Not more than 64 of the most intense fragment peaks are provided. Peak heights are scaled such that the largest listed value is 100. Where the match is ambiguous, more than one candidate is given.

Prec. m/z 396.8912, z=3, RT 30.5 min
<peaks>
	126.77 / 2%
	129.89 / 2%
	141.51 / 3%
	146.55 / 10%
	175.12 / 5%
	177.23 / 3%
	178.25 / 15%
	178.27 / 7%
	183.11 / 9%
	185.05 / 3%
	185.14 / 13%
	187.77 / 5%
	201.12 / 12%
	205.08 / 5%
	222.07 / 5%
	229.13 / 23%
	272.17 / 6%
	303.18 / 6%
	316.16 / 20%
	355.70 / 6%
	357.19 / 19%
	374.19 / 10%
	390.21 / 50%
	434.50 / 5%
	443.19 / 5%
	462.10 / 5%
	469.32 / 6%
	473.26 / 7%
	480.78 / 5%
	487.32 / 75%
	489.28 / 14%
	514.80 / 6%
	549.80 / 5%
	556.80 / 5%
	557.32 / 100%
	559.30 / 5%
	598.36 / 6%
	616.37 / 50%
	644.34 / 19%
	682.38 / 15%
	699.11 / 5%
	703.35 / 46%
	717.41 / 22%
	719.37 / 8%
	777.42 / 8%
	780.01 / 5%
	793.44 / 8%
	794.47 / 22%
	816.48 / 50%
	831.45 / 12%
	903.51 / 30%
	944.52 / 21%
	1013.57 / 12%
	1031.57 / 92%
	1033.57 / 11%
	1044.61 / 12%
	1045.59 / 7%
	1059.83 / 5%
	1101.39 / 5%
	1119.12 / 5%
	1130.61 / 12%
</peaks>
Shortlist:
1. EVLKETVSQR, secure, 99%
Formula: C50H89N15O18; Precursor mass error: +0.6 ppm; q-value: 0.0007; Protein's organism: Homo sapiens; Precursor neutral mass: 1187.652 Da; Order not shown by the fragments: E1-V2
Interpreted peaks: 175.12 = y1, 201.12 = a2, 303.18 = y2, 374.19 = z3, 390.21 = y3, 473.26 = z4, 480.78 = y8^2, 487.32 = c4, 489.28 = y4, 616.37 = c5, 682.38 = b6-H2O, 703.35 = z6, 717.41 = c6, 719.37 = y6, 816.48 = c7, 831.45 = z7, 903.51 = c8, 944.52 = z8, 1031.57 = c9, 1044.61 = z9+H

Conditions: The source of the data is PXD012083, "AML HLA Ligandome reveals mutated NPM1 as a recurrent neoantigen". Sample: Homo sapiens. Cell lysis, HLA class I capture with W6/32 or HLA-DR capture with L243 on Protein A Sepharose, acetic acid elution, MWCO filtration, C18 StageTip desalting; nanoLC-MS/MS on in-house C18 columns, Orbitrap Elite (patients) or Fusion Lumos (cell lines). Conditions of this sample: clinical group: acute myeloid leukemia; extract: HLA-bound peptides (immunoprecipitation). No protease digestion was performed before the peptides were measured. Frag. method: EThcD.